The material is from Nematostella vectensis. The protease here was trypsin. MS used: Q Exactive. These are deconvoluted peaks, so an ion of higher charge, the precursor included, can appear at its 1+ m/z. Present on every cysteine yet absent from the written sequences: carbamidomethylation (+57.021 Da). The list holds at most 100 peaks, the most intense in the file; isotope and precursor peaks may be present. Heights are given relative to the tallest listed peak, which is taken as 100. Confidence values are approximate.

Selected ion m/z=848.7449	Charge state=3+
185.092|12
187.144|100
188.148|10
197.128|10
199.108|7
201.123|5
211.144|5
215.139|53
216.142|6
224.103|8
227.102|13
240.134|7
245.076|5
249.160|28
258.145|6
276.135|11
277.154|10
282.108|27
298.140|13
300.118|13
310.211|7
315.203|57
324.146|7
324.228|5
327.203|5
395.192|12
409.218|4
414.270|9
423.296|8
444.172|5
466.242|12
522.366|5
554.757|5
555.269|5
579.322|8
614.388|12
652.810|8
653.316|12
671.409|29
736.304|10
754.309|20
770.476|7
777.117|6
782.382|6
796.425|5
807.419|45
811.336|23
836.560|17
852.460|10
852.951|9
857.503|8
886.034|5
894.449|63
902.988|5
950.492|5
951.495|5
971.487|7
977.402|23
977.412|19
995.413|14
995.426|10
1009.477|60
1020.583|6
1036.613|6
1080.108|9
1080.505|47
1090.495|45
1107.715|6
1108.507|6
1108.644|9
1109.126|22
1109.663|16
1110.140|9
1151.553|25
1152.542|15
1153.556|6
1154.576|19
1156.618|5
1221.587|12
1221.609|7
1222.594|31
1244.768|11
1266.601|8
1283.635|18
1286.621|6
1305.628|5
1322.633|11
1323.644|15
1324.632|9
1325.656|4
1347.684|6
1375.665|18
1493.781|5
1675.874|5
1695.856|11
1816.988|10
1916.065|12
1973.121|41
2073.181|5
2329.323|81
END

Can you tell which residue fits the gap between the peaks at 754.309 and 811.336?
The gap is 57.027, which matches glycine (G), residue mass 57.021.

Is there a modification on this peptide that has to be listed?
No.

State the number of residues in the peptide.
A total of 24 residues.

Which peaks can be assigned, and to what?
* 240.134 = SLG-H2O internal
* 258.145 = SLG internal
* 282.108 = DSP-H2O internal
* 300.118 = DSP internal
* 324.146 = b2
* 409.218 = y3
* 466.242 = y4
* 554.757 = b10^2+
* 579.322 = y5
* 652.810 = b12-H2O^2+
* 653.316 = y13-H2O^2+
* 736.304 = b6-H2O
* 754.309 = b6
* 807.419 = y7
* 811.336 = b7
* 894.449 = y8
* 977.412 = b9-H2O
* 995.426 = b9
* 1009.477 = y9
* 1080.505 = y10
* 1090.495 = b10-H2O
* 1108.507 = b10
* 1151.553 = y11
* 1221.587 = b11
* 1222.594 = y12
* 1305.628 = y13-H2O
* 1322.633 = b12
* 1323.644 = y13
* 1375.665 = b13-H2O

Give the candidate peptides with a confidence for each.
{"HWDDSLGPSLLTAAADSPMLGFSR": "high"}

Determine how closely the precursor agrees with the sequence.
By calculation the m/z is 848.7444, which means an error of +0.5 ppm.

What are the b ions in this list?
b2, b6, b7, b9, b10, b11 and b12.